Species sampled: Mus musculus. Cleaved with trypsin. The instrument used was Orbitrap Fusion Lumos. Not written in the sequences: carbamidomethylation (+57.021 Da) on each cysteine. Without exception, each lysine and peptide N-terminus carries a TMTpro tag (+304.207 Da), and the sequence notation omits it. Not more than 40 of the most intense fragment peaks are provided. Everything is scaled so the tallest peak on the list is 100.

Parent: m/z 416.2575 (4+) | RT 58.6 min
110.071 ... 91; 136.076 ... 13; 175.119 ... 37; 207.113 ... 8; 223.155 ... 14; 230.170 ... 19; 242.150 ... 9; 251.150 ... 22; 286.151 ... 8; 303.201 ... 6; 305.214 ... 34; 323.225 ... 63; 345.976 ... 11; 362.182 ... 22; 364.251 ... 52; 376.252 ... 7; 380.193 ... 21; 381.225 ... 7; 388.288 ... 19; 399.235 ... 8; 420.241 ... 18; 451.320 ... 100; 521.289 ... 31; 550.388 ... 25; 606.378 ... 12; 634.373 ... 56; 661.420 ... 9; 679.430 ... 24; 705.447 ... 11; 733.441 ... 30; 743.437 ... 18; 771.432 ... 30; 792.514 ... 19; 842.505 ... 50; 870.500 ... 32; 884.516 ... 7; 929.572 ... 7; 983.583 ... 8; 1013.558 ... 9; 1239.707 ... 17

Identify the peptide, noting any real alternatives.
1. VSELHLEVK - high

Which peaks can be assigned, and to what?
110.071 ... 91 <imm. H>; 136.076 ... 13 <unknown>; 175.119 ... 37 <unknown>; 207.113 ... 8 <unknown>; 223.155 ... 14 <unknown>; 230.170 ... 19 <unknown>; 242.150 ... 9 <unknown>; 251.150 ... 22 <unknown>; 286.151 ... 8 <unknown>; 303.201 ... 6 <unknown>; 305.214 ... 34 <whole tag>; 323.225 ... 63 <unknown>; 345.976 ... 11 <unknown>; 362.182 ... 22 <int(ELH-H2O)>; 364.251 ... 52 <unknown>; 376.252 ... 7 <unknown>; 380.193 ... 21 <int(ELH)>; 381.225 ... 7 <unknown>; 388.288 ... 19 <unknown>; 399.235 ... 8 <unknown>; 420.241 ... 18 <unknown>; 451.320 ... 100 <y1>; 521.289 ... 31 <unknown>; 550.388 ... 25 <y2>; 606.378 ... 12 <unknown>; 634.373 ... 56 <unknown>; 661.420 ... 9 <y3-H2O>; 679.430 ... 24 <y3>; 705.447 ... 11 <a4>; 733.441 ... 30 <b4>; 743.437 ... 18 <unknown>; 771.432 ... 30 <unknown>; 792.514 ... 19 <y4>; 842.505 ... 50 <a5>; 870.500 ... 32 <b5>; 884.516 ... 7 <unknown>; 929.572 ... 7 <y5>; 983.583 ... 8 <b6>; 1013.558 ... 9 <unknown>; 1239.707 ... 17 <unknown>